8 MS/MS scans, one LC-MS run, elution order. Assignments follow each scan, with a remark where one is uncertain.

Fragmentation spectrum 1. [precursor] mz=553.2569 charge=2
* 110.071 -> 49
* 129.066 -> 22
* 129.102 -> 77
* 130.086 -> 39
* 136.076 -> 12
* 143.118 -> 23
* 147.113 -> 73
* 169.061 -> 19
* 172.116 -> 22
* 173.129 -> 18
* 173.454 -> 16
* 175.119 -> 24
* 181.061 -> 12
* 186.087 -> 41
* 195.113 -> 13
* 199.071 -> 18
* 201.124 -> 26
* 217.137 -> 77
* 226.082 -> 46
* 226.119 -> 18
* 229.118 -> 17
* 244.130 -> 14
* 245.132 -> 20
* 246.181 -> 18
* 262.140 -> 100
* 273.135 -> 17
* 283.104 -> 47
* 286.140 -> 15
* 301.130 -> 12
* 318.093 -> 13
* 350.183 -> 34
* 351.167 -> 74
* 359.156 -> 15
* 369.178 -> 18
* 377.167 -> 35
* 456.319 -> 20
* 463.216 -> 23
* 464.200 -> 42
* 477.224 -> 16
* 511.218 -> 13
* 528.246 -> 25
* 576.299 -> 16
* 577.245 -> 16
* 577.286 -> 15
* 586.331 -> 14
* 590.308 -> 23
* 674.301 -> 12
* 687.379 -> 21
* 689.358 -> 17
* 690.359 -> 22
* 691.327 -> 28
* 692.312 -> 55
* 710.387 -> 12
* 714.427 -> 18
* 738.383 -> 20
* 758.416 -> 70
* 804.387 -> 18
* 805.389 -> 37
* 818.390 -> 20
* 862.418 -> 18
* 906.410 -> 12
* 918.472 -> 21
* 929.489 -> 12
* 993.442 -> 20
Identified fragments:
ion	m/z
y(1) +K	147.113
y(2) +D	262.140
y(3) +N(+0.98)	377.167
y(4) +S	464.200
y(5) +L	577.286
y(6) +D	692.312
y(7) +I	805.389
y(8) +G	862.418
y(1)-H2O	129.102
y(1)-NH3	130.086
y(2)-H2O	244.130
y(3)-H2O	359.156
y(6)-H2O	674.301
b(2)-H2O	226.082
b(3)-H2O	283.104
b(5)-H2O	511.218
int(GID)	286.140
int(SN(+0.98)D)	318.093
Ranked matches:
1) ENGIDLSN(+0.98)DK - 0.99
Molecular formula: C44H72N12O21
Precursor error: +5.2 ppm
Bonds covered: 8 of 9
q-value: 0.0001
Measured neutral mass: 1104.499 Da
Stretches of unproven order: E1-N2

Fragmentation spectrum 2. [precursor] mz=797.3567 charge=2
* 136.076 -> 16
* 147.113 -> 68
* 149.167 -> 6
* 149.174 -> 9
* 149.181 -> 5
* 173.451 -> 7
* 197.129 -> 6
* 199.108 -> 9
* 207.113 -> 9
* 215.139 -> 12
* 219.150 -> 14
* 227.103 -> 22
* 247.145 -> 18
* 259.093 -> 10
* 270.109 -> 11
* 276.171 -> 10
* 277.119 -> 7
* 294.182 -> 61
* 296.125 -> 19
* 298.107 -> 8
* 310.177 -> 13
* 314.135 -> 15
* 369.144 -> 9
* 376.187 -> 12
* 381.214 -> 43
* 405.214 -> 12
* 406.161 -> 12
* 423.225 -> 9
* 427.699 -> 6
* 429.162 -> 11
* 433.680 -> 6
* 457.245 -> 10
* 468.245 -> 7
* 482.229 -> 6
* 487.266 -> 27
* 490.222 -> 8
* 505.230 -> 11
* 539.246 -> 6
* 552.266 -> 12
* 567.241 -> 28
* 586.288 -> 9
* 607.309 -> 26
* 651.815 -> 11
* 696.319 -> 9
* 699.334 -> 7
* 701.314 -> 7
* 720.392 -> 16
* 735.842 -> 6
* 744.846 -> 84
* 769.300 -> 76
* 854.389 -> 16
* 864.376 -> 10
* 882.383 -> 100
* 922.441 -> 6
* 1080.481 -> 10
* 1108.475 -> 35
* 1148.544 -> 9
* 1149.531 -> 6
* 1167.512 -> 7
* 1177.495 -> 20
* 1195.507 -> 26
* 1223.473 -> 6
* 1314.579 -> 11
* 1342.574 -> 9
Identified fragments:
ion	m/z
y(1) +K	147.113
y(2) +Y	310.177
y(3) +F	457.245
y(4) +E	586.288
y(5) +N(+0.98)	701.314
y(6) +Y	864.376
y(9) +DED	1223.473
b(4)-H2O	468.245
a(2)	215.139
imm(Y)	136.076
Ranked matches:
1) ELKDEDYN(+0.98)EFYK - 0.85
2) other - 0.15
Molecular formula: C72H100N14O27
Precursor error: +6.7 ppm
Bonds covered: 7 of 11
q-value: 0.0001
Measured neutral mass: 1592.699 Da
Stretches of unproven order: E1-K3, D4-D6

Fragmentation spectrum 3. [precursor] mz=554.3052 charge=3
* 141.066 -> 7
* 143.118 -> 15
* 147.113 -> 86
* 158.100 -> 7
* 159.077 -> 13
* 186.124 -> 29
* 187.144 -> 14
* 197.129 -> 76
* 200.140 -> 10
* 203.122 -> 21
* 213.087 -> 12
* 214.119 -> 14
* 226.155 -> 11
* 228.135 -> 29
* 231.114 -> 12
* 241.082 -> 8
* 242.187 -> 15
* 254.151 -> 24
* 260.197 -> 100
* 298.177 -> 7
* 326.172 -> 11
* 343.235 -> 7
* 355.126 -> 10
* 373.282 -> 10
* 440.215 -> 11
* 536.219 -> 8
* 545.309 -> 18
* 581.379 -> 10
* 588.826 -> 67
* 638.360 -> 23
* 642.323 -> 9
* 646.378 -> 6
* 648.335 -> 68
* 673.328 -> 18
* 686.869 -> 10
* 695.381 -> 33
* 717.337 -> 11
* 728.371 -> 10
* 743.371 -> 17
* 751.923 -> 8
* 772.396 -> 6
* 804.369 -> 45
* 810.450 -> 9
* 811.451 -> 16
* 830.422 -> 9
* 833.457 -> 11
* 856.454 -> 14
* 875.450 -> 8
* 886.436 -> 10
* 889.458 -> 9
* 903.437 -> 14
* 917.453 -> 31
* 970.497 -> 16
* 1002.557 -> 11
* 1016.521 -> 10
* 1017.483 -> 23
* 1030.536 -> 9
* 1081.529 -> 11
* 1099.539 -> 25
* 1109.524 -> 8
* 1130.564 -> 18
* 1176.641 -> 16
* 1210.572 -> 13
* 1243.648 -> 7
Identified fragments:
ion	m/z
y(1) +K	147.113
y(2) +L	260.197
y(3) +I	373.282
y(3)++	187.144
y(8)	833.457
y(11)++ +GGK(+14.02)	545.309
y(12) +S	1176.641
y(12)++	588.826
y(13)++ +V	638.360
y(14)++ +N	695.381
y(15)++ +I	751.923
b(2) +GT	159.077
y(2)-H2O	242.187
y(14)-NH3++	686.869
b(2)-H2O	141.066
b(3)-H2O	254.151
b(9)-H2O	810.450
Ranked matches:
1) GTINVSGGK(+14.02)GNTGMILK - 0.85
2) other - 0.15
Molecular formula: C70H125N21O23S
Precursor error: -2.4 ppm
Bonds covered: 9 of 16
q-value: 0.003
Measured neutral mass: 1659.894 Da
Stretches of unproven order: G1-T2, G7-K9, G10-M14

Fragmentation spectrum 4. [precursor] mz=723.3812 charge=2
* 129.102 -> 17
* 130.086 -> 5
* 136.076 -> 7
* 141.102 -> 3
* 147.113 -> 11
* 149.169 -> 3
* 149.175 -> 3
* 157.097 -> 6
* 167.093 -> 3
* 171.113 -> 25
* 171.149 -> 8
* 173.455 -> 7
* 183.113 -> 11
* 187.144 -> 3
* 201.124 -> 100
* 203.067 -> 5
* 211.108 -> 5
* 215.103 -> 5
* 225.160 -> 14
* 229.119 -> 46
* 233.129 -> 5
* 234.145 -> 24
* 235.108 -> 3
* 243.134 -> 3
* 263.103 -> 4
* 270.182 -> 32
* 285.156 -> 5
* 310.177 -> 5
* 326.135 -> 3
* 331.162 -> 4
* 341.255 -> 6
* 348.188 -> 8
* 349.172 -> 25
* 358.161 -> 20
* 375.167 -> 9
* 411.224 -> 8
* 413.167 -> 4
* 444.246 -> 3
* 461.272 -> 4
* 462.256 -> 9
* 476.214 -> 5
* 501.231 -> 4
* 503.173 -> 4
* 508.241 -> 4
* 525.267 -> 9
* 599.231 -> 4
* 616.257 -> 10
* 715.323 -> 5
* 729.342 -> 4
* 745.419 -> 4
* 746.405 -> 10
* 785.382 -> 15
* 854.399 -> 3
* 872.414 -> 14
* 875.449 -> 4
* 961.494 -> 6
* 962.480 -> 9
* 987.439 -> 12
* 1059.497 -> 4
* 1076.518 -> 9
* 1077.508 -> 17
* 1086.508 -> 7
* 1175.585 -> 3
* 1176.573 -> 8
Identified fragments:
ion	m/z
y(1) +K	147.113
y(2) +S	234.145
y(3) +N(+0.98)	349.172
y(4) +I	462.256
y(7) +GNL	746.405
y(8) +E	875.449
y(9) +S	962.480
y(10) +D	1077.508
y(11) +V	1176.573
b(2) +IG	171.113
b(3) +V	270.182
y(1)-H2O	129.102
y(1)-NH3	130.086
y(3)-H2O	331.162
y(4)-H2O	444.246
y(10)-H2O	1059.497
int(GNL)	285.156
Ranked matches:
1) IGVVDSEGNLIN(+0.98)SK - 0.55
2) IGVVDSEGN(+0.98)LINSK - 0.40
Measured neutral mass: 1444.748 Da

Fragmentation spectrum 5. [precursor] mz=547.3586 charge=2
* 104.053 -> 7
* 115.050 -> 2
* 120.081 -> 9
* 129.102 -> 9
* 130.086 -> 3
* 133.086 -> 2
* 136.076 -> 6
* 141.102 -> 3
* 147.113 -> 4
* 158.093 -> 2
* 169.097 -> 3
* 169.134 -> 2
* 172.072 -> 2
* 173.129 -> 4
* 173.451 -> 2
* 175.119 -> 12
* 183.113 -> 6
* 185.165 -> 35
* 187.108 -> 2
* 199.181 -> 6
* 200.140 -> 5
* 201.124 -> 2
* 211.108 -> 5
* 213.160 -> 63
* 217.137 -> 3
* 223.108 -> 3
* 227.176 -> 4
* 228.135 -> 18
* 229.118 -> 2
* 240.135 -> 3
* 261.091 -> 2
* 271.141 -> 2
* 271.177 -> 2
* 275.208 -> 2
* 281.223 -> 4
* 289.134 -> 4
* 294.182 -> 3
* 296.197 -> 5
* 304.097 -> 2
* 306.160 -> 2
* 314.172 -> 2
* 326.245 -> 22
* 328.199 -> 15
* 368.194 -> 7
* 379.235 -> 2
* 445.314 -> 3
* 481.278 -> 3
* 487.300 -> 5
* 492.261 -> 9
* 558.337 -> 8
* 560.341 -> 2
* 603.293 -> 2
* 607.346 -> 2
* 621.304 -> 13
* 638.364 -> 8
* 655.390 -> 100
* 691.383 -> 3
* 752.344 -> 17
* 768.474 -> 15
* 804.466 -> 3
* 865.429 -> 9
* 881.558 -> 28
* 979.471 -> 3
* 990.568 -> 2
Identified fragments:
ion	m/z
y(1) +R	175.119
y(4) +AQI	487.300
y(5) +A	558.337
y(6) +P	655.390
y(6)++	328.199
y(7) +L	768.474
y(8) +L	881.558
b(2) +LV	213.160
b(3) +L	326.245
y(1)-NH3	158.093
y(2)-NH3	271.177
y(6)-NH3	638.364
a(2)	185.165
int(PA-CO)	141.102
int(PA)	169.097
int(LL-CO)	199.181
int(LL)	227.176
int(PAA)	240.135
int(AAQ)	271.141
int(PAAQ)	368.194
int(PAAQI)	481.278
Ranked matches:
1) LVLLPAAQIR - 0.99
Molecular formula: C51H92N14O12
Precursor error: +0.7 ppm
Bonds covered: 6 of 9
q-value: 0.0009
Measured neutral mass: 1092.703 Da
Stretches of unproven order: L1-V2, A7-I9

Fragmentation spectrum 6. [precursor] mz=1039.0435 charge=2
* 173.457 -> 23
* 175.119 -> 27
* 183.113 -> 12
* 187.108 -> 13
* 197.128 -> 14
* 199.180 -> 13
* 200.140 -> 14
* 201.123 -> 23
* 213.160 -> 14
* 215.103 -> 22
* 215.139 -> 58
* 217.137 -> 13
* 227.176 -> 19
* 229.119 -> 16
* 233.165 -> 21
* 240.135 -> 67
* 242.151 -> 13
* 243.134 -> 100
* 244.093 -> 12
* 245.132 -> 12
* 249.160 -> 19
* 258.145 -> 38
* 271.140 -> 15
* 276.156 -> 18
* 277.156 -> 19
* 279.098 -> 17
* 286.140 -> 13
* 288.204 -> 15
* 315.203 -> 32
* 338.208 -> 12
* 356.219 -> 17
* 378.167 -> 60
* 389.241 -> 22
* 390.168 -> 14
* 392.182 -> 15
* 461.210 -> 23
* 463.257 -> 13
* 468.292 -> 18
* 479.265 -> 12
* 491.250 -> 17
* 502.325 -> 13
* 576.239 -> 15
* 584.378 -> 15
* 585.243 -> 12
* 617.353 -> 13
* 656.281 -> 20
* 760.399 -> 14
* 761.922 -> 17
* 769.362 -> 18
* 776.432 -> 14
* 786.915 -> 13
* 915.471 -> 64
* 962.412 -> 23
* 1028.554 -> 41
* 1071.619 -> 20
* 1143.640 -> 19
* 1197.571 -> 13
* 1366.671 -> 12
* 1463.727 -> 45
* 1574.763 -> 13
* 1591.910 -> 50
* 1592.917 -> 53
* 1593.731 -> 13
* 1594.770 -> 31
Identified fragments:
ion	m/z
y(2) +EK	276.156
y(3) +L	389.241
y(4) +I	502.325
y(5) +D	617.353
y(11)	1366.671
y(12) +P	1463.727
b(2) +EL	243.134
b(3) +I	356.219
b(13)	1574.763
y(2)-H2O	258.145
b(3)-H2O	338.208
a(2)	215.139
int(PYE)	390.168
Ranked matches:
1) ELIEKPYESLQEDILEK with an M+1 precursor - 0.99
Molecular formula: C93H150N20O33
Bonds covered: 8 of 16
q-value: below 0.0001
Measured neutral mass: 2076.072 Da (M+1 peak)
Stretches of unproven order: E1-L2, E4-K5, Y7-E12, E16-K17

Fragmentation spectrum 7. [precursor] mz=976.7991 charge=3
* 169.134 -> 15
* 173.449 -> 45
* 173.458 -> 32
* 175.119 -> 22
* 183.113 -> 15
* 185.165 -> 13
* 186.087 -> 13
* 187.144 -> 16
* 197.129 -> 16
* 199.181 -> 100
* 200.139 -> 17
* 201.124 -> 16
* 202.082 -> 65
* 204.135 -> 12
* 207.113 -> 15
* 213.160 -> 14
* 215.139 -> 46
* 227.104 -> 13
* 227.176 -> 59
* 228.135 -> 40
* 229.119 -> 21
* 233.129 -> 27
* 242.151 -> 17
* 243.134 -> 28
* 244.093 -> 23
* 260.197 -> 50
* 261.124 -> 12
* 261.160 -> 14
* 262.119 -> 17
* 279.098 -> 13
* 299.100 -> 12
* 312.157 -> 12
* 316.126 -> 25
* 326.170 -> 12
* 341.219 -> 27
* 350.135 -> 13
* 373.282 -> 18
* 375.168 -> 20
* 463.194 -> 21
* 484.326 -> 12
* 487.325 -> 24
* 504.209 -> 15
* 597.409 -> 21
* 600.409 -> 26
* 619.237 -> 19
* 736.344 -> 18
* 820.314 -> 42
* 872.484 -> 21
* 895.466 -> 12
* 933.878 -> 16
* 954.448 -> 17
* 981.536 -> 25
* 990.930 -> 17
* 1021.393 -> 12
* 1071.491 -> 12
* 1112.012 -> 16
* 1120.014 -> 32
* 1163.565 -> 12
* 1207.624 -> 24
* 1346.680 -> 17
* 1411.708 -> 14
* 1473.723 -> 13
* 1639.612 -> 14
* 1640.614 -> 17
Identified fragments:
ion	m/z
y(2) +LK	260.197
y(3) +I	373.282
y(3)++	187.144
y(4) +N	487.325
y(5) +I	600.409
y(10)	1207.624
y(12) +EH	1473.723
y(17)++	1071.491
y(18)++ +P	1120.014
b(2) +II	227.176
b(3) +N	341.219
a(2)	199.181
int(NSN)	316.126
int(PYN)	375.168
int(NSNF)	463.194
int(PYNE)	504.209
int(PYNED)	619.237
Ranked matches:
1) IINSNFPYNEDFEHSEFEDINILK with an M+1 precursor - 0.85
2) other - 0.15
Molecular formula: C133H191N31O44
Bonds covered: 10 of 23
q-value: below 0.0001
Measured neutral mass: 2927.375 Da (M+1 peak)
Stretches of unproven order: S4-F6, Y8-F12, E13-H14, S15-D19, L23-K24

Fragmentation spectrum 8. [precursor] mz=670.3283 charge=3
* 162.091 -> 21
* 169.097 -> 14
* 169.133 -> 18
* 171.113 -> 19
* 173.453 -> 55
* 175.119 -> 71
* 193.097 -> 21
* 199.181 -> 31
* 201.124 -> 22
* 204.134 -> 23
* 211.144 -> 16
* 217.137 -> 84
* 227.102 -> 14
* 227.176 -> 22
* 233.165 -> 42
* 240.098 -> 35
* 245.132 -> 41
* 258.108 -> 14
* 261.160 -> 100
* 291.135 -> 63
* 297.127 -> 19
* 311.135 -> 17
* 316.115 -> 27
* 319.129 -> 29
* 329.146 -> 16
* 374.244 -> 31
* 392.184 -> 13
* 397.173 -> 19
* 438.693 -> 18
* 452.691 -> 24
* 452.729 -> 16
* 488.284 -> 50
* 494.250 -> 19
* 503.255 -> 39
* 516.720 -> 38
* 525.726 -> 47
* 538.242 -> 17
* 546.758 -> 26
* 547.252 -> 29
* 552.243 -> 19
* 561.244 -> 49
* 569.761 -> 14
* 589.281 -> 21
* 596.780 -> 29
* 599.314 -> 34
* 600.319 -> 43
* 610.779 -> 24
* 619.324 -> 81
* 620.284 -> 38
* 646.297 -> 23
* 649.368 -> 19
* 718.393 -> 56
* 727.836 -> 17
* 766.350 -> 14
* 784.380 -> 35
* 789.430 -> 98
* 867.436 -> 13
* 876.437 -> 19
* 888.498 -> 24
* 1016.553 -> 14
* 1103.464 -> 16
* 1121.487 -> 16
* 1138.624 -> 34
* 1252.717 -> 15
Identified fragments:
ion	m/z
y(1) +R	175.119
y(4) +ALE	488.284
y(5) +M	619.324
y(6) +V	718.393
y(7) +A	789.430
y(8) +V	888.498
y(10) +GA	1016.553
y(14)++	727.836
y(15)++ +I	784.380
y(17)++ +AI	876.437
b(2) +EQ	258.108
b(3) +A	329.146
b(11)	1121.487
y(17)-H2O++	867.436
b(2)-H2O	240.098
b(3)-H2O	311.135
b(11)-H2O	1103.464
Ranked matches:
1) EQAIIAEEAGAVAVMALER, carrying a calcium ion in place of two protons (+37.947 Da) at an undetermined site - 0.90
Measured neutral mass: 2007.963 Da

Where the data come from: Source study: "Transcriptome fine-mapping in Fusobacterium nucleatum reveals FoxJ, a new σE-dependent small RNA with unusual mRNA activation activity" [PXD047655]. Species of origin: Fusobacterium nucleatum subsp. nucleatum ATCC 23726. Conditions of this sample: strain: ATCC 23726; material: cells; genome: NZ_CP028109.1. The proteins were cleaved with trypsin. The mass spectrometer used was Orbitrap Fusion, with HCD as the fragmentation method.